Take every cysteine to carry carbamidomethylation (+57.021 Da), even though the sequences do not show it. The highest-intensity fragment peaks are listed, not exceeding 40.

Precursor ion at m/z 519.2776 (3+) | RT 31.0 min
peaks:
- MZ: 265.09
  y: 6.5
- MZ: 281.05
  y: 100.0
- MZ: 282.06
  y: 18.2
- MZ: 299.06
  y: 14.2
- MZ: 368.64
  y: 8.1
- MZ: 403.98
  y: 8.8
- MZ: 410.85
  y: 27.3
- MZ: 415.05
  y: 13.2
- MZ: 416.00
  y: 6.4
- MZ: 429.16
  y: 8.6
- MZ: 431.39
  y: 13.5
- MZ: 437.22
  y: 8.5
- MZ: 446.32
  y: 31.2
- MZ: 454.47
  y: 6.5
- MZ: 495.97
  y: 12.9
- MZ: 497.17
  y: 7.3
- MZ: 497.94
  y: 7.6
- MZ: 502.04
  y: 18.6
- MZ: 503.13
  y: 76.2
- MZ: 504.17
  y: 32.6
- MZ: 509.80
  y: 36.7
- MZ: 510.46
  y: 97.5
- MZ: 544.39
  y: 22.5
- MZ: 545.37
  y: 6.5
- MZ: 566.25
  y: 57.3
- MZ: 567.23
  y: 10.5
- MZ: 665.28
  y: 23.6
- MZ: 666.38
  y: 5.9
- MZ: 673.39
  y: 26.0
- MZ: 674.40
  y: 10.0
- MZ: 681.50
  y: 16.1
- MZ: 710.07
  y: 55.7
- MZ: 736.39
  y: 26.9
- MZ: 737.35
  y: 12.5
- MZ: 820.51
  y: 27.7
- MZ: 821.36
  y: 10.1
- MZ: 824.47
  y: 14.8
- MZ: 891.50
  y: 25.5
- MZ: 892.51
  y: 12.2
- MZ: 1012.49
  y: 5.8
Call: HGGANEVAFEIQKR
Reliability: 99%
Modifications: none | Molecular formula: C67H106N22O21 | Precursor error: +13.3 ppm | Explained intensity: 50% | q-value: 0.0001 | Neutral mass: 1554.811 Da | Residues the ladder does not order: G3-N5, Q12-R14
Marked peaks: y3+ (431.39); y4+ (544.39); y5+ (673.39); y6+ (820.51); y6++ (410.85); y7+ (891.50); y7++ (446.32); y8++ (495.97); y12++ (681.50); y13++ (710.07); b5+ (437.22); b6+ (566.25); b7+ (665.28); b8+ (736.39); b8++ (368.64); b10+ (1012.49); b10-H2O++ (497.94); y4+ M+1 (545.37); b6+ M+1 (567.23); b7+ M+1 (666.38); y5+ M+1 (674.40); b8+ M+1 (737.35); y6+ M+1 (821.36); y7+ M+1 (892.51)

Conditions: Sample conditions: organism: Azotobacter chroococcum; strain: NCIMB 8003; material: cells. Proteins were cut into peptides with trypsin. The measurements used Orbitrap Fusion as the mass spectrometer and CID for fragmentation. Fragment masses are of low resolution, good to about 0.5 m/z.